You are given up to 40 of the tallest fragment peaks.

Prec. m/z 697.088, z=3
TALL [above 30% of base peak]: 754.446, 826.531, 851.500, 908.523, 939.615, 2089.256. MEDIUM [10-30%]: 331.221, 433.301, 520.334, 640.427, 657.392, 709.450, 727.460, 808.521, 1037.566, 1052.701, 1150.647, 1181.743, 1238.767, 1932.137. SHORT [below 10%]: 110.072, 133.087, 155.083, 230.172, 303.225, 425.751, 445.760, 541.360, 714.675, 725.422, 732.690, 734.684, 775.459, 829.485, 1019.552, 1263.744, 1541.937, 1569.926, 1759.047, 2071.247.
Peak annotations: 433.30 y2 +GK[TMT6plex] | 520.33 y3 +S | 657.39 y4 +H | 754.45 y5 +P | 851.50 y6 +P | 908.52 y7 +G | 1037.57 y8 +E | 1150.65 y9 +L | 1263.74 y10 +L | 725.42 y12++ +SV | 1759.05 y15 +PLV | 331.22 b1 +[TMT6plex]-T | 541.36 b3 +PL | 640.43 b4 +V | 727.46 b5 +S | 826.53 b6 +V | 939.62 b7 +L | 1052.70 b8 +L | 1181.74 b9 +E | 1238.77 b10 +G | 1569.93 b13 +PPH | 445.76 y7-H2O++ | 1019.55 y8-H2O | 709.45 b5-H2O | 808.52 b6-H2O | 303.23 a1 | 1541.94 a13 | 2089.26 prec | 155.08 internal GP | 110.07 immonium H | 230.17 intact tag
Best candidate: [TMT6plex]-TPLVSVLLEGPPHSGK[TMT6plex], probability 0.99
Formula: C90[13C]8H163N21[15N]2O26
Monoisotopic mass: 2088.2349 Da
Matched intensity: 93%
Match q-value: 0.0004
Protein match: Vesicle-fusing ATPase (Nsf, P46460)
Position in protein: 534-549
Order not shown by the fragments: P2-L3, G15-K16

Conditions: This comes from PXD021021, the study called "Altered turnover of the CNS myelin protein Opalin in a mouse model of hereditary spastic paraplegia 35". The material is from Mus musculus. The sample: material: brain myelin; mixed conditions: wild type and FA2H knockout at 6, 13 and 17 months. Proteins were subjected to digestion with trypsin. Acquisition instrument: LTQ Orbitrap Velos. Multiply charged fragments may be listed at their singly charged m/z, since the data were charge-deconvoluted.